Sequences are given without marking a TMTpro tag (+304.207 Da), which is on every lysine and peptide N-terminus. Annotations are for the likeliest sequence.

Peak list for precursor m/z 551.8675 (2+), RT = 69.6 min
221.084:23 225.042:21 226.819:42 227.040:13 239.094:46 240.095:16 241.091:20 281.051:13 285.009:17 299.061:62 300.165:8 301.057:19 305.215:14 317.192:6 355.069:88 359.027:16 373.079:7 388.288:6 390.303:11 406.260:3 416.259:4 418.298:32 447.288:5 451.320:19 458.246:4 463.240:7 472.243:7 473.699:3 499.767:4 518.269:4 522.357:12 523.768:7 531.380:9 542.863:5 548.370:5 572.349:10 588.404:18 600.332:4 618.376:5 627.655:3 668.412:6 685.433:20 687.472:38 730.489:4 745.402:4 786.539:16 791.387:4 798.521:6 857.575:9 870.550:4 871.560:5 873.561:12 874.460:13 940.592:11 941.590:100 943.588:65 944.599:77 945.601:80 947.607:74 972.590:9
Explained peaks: y3-NH3 300.165, intact tag 305.215, y3 317.192, a1 390.303, y4 416.259, b1 418.298, b2 531.380, p-H2O++ 542.863, y6 572.349, b3 588.404, y7-NH3 668.412, y7 685.433, b4 687.472, b5 786.539, b6 857.575
Sequence: ILGVVAAR [very high, 99%]
Calculated monoisotopic mass: 1101.7195 Da; Precursor mass error: +0.9 ppm; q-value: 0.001; Protein: Peptidase, M23/M37 family (nlpD, Q6MRC1); Residues: 137-144; Species: Bdellovibrio bacteriovorus; Precursor neutral mass: 1101.720 Da; Residues the ladder does not order: A7-R8

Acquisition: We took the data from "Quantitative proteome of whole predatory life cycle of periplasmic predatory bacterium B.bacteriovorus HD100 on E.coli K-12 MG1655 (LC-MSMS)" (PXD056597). Organism of origin: Bdellovibrio bacteriovorus HD100. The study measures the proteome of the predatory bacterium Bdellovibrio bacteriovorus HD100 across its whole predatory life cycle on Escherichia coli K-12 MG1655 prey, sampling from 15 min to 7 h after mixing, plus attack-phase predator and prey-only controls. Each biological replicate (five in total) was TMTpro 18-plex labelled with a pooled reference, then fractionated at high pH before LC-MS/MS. Experimental condition: strain: HD100 and K-12 MG1655; material: cell pellet; genotype: wild type; medium: Ca/HEPES buffer. Enzyme used for proteolysis: trypsin. The mass spectrometer used for acquisition was Orbitrap Fusion Lumos.